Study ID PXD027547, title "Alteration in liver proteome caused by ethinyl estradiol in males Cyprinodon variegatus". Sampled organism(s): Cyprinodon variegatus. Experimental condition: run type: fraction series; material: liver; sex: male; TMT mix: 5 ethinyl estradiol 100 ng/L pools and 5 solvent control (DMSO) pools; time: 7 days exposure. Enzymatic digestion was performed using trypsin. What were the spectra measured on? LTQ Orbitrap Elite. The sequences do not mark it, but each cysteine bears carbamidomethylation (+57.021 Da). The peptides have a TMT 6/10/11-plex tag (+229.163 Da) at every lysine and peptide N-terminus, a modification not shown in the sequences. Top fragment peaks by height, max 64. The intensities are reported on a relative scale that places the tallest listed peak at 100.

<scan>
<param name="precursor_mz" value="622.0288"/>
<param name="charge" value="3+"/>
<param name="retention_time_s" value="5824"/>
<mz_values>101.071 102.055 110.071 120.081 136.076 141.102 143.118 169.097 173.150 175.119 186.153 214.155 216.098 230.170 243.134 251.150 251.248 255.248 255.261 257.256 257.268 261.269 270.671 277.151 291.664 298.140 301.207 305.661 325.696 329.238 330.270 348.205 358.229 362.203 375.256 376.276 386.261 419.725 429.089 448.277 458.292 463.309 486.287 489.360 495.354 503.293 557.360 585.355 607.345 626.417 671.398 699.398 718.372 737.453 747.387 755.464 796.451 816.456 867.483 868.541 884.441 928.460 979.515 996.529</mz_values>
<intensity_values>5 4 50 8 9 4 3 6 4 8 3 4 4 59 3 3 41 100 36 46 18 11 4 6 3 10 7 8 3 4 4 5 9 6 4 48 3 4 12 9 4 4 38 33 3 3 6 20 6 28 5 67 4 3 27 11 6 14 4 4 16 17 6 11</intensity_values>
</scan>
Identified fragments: 101.07 is imm. Q, 102.06 is imm. E, 110.07 is imm. H, 230.17 is tag ion, 298.14 is int. PAE, 358.23 is b1, 376.28 is y1, 458.29 is a2, 486.29 is b2, 489.36 is y2, 557.36 is a3, 585.36 is b3, 626.42 is y3, 671.40 is a4, 699.40 is b4, 737.45 is y4-H2O, 755.46 is y4, 796.45 is b5, 867.48 is b6, 868.54 is y5, 996.53 is b7
Candidate sequences:
- QQVNPAELEHLK [99%]
Modifications: only the fixed ones
Theoretical neutral mass: 1863.0620 Da
Precursor error: +1.4 ppm
Cleavages seen: 11 of 11
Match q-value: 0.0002
Residues whose order the peaks leave open: none
Looks chimeric with: AFPSDHYAIESQIR [z=3] - 175.12 is y1, 448.28 is b2, 503.29 is y4, 747.39 is b5, 816.46 is y7, 884.44 is b6, 979.52 is y8